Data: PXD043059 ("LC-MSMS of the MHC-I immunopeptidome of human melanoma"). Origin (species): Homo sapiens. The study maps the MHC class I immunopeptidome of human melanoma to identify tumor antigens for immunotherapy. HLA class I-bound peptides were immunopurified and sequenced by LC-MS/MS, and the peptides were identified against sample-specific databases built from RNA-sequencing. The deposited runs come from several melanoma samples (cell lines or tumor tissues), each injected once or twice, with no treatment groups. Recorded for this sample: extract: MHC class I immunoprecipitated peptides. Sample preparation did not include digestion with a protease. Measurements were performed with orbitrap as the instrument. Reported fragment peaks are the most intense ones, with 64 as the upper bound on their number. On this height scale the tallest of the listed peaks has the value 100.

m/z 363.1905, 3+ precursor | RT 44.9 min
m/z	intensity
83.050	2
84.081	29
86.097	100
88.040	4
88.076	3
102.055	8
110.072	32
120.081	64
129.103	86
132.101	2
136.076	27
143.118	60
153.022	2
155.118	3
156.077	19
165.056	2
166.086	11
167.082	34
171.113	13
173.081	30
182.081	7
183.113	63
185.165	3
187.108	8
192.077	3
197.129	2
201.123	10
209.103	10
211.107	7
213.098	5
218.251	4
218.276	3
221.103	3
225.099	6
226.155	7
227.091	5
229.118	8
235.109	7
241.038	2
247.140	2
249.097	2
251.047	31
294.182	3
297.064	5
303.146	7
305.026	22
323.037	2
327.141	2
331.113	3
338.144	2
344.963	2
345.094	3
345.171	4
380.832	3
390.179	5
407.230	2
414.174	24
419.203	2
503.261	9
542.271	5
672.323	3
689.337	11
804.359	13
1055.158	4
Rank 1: AVIDFKSNGH
ID confidence: 0.99
Calculated mass: 1086.5458 Da; Bonds covered: 8 of 9; Organism: Homo sapiens; Residues whose order the peaks leave open: A1-V2
Annotated peaks:
  86.097 imm L/I
  120.081 imm F
  143.118 a2
  110.072 imm H
  84.081 imm K-NH3
  414.174 y4
  156.077 y1
  804.359 y7
  171.113 b2
  689.337 y6
  201.123 internal-ID-CO
  229.118 internal-ID
  542.271 y5
  213.098 y2
  88.040 imm D
  345.171 y6^2
  327.141 y3